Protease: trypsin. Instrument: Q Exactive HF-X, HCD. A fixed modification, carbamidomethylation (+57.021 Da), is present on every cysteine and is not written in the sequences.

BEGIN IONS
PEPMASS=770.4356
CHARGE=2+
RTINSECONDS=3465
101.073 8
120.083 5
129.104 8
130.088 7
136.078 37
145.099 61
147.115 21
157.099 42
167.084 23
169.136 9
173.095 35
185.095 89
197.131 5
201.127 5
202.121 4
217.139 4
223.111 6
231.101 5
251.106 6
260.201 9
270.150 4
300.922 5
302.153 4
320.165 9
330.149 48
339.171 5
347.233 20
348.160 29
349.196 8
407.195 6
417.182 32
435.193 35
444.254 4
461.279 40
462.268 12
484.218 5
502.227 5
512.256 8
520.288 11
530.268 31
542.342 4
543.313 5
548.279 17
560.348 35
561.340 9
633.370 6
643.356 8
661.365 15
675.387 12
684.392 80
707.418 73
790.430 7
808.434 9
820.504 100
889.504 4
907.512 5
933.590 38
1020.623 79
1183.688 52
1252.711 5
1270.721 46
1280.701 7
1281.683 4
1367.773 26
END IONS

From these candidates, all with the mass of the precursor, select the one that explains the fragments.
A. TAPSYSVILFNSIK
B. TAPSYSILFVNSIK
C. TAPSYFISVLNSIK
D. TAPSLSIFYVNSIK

TAPSYSILFVNSIK, candidate B. How many b and y ions does each candidate match? 12 for A, 15 for B, 11 for C and 11 for D.

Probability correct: 99%
Fragment ions: y7 (820.50), internal PS (185.10), y12 2+ (684.39), y9 (1020.62), y6 (707.42), a2 (145.10), y10 (1183.69), internal PSY-H2O (330.15), y11 (1270.72), internal PS-CO (157.10), y4 (461.28), y8 (933.59), imm(Y) (136.08), internal PSYS (435.19), y5 (560.35), b2 (173.10), internal PSY (348.16), y12 (1367.77), internal PS-H2O (167.08), y1 (147.12), y3 (347.23), internal PSYSI (548.28), internal PSYSIL (661.37), y12-H2O 2+ (675.39), y2 (260.20), y1-H2O (129.10), y1-NH3 (130.09), internal SY (251.11), internal SY-CO (223.11), imm(F) (120.08), internal SI (201.13), y11-H2O (1252.71), b4-H2O (339.17), y4-NH3 (444.25), y5-H2O (542.34), b3 (270.15)